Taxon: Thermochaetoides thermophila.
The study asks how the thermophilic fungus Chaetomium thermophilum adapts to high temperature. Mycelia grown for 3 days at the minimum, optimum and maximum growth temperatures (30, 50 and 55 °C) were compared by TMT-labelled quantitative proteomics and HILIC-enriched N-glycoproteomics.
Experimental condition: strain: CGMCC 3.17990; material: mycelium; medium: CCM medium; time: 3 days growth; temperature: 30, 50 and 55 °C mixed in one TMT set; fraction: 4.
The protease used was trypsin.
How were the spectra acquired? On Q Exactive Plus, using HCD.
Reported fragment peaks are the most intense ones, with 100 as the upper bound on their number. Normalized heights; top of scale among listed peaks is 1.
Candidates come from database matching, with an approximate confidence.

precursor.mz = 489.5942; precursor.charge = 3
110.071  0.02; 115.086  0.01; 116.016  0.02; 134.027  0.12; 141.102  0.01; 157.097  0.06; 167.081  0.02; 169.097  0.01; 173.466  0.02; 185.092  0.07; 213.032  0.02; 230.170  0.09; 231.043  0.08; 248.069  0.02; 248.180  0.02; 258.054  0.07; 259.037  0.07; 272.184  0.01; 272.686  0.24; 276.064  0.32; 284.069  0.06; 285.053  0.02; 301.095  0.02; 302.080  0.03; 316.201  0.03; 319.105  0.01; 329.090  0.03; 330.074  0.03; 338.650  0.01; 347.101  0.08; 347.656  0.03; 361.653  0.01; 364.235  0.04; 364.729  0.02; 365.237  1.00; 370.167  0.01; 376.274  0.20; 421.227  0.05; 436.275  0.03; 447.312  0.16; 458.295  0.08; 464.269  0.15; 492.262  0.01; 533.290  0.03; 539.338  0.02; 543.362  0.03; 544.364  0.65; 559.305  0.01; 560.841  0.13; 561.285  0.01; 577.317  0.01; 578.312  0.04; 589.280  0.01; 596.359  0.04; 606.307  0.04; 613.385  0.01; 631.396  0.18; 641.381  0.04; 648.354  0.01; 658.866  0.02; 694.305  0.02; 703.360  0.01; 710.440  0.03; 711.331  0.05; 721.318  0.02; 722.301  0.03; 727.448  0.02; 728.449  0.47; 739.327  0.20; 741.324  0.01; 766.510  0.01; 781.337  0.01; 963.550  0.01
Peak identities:
ion	m/z
y1	376.274
y2	447.312
y3	544.364
y3^2	272.686
y4	631.396
y4^2	316.201
y5	728.449
y5^2	364.729
b4	739.327
y4-H2O	613.385
y5-H2O	710.440
b4-H2O	721.318
b4-NH3	722.301
a4	711.331
internal PA-CO	141.102
internal PS-CO	157.097
internal PS-H2O	167.081
internal PA	169.097
internal PS	185.092
cleaved tag	230.170
Top hit: (+229.16)-C(+57.02)N(+0.98)AYPSPAK(+229.16), probability 95%
PTMs: a TMT 6/10/11-plex tag on the N-terminus, carbamidomethylation on C1, deamidation on N2 and a TMT 6/10/11-plex tag on K9 | Calculated monoisotopic mass: 1465.7641 Da | Error: -2.3 ppm | Share of listed intensity explained: 46% | Stretches of unproven order: C1-Y4